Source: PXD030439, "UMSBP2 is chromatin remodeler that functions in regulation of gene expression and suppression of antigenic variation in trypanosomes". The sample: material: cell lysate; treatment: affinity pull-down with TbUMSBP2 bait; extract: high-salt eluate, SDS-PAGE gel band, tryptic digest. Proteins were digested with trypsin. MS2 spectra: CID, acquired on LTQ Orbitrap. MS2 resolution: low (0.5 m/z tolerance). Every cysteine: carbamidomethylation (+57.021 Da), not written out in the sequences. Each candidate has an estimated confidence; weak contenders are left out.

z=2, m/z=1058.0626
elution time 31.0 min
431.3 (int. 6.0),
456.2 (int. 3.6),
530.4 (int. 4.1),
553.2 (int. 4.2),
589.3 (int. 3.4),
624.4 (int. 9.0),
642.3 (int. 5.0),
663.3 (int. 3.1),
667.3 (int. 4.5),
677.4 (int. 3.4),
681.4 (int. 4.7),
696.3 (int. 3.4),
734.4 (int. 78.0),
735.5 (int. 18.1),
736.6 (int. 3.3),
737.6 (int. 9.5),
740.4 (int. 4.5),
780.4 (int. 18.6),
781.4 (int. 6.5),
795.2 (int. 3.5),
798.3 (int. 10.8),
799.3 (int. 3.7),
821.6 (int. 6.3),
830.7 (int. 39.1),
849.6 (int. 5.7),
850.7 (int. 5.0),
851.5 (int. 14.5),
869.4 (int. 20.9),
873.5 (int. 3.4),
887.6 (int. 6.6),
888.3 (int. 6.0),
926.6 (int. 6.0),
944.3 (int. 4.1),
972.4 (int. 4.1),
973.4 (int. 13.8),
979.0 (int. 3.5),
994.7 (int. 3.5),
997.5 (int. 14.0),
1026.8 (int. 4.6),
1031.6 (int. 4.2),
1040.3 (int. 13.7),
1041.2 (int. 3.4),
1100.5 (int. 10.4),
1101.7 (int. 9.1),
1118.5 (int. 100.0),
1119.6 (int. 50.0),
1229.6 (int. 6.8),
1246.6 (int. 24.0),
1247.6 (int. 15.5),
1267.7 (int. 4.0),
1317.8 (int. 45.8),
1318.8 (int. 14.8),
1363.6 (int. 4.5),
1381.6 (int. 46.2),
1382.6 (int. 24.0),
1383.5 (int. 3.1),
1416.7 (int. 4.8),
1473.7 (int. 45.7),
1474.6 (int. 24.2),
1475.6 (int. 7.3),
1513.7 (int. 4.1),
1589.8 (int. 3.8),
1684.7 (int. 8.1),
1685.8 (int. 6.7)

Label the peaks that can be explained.
1118.5 (y11) | 734.4 (y7) | 1119.6 (y11 13C) | 1381.6 (b15) | 1317.8 (y13) | 1473.7 (y15) | 830.7 (y17(2+)) | 1474.6 (y15 13C) | 1382.6 (b15 13C) | 1246.6 (y12) | 869.4 (b10) | 780.4 (b9-H2O) | 735.5 (y7 13C) | 1247.6 (y12 13C) | 1318.8 (y13 13C) | 851.5 (b10-H2O) | 997.5 (b11) | 973.4 (y20(2+)) | 798.3 (b9) | 1100.5 (y11-H2O) | 737.6 (y15(2+)) | 1101.7 (y11-H2O 13C) | 1684.7 (b18) | 1229.6 (y12-NH3) | 1685.8 (b18 13C) | 781.4 (b9-H2O 13C) | 431.3 (y4) | 642.3 (b7) | 1416.7 (y14) | 1363.6 (b15-H2O) | 530.4 (y5) | 799.3 (b9 13C) | 456.2 (b5) | 677.4 (y6)

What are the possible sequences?
GLGLDADGVAKPTADGFVGQVK (very high)